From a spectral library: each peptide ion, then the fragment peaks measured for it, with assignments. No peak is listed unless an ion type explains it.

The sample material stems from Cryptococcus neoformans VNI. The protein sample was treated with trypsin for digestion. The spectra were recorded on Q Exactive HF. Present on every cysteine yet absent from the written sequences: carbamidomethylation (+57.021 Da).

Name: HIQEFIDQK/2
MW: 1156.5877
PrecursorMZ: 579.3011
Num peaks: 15
84.082 15 immonium K-NH3
86.097 65 immonium L/I
101.072 15 immonium Q
110.072 61 immonium H
129.103 42 y1-H2O
130.087 9 y1-NH3
147.113 31 y1
223.156 75 a2
251.151 100 b2
257.161 27 y2-H2O
258.146 49 y2-NH3
275.172 48 y2
390.198 15 y3
655.323 10 b5
883.429 10 b7
Estimated probability: 99%